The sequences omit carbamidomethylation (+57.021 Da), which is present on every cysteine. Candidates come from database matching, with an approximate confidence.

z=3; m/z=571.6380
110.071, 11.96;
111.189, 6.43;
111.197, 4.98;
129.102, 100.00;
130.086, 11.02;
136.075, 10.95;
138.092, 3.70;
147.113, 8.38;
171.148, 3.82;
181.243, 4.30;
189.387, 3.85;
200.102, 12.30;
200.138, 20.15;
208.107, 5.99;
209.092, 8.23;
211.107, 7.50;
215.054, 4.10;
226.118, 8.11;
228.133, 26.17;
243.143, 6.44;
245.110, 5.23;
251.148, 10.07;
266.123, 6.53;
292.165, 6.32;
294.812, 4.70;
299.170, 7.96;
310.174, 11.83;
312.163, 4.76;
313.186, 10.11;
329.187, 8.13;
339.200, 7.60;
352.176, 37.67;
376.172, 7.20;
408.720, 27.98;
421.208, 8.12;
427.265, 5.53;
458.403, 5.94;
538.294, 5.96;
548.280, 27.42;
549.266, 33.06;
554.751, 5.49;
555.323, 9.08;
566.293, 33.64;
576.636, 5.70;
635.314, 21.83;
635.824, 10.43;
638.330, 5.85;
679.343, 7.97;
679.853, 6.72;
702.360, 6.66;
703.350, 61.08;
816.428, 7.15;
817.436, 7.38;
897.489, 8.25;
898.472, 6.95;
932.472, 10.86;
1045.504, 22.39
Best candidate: KNLAQLNDIHQQYK
Assignment confidence: almost certain
Mods: none; Calculated monoisotopic mass: 1711.9006 Da; Protein match: Coiled-coil domain-containing protein 134 (CCDC134, Q9H6E4); Taxon: Homo sapiens; Residues whose order the peaks leave open: K1-N2, N7-D8
Ions assigned: 129.102 (y1-H2O); 703.350 (y5); 352.176 (y5++); 566.293 (y4); 549.266 (y4-NH3); 408.720 (y6++); 548.280 (y4-H2O); 228.133 (internal-NL); 1045.504 (y8); 635.314 (y10-NH3++); 200.138 (internal-NL-CO); 200.102 (internal-AQ); 110.071 (immonium H); 310.174 (y2); 130.086 (y1-NH3); 136.075 (immonium Y); 313.186 (internal-LAQ); 251.148 (internal-IH); 555.323 (b5); 147.113 (y1); 897.489 (b8); 421.208 (y3-NH3); 226.118 (b2-NH3); 679.343 (y11++); 299.170 (internal-NLA); 339.200 (b3-NH3); 211.107 (y3-NH3++); 817.436 (y6 isotope); 816.428 (y6); 702.360 (b12++); 266.123 (internal-HQ); 243.143 (b2); 292.165 (y2-H2O); 538.294 (b5-NH3); 427.265 (b4)

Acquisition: Sample: Homo sapiens. Fragmented using HCD.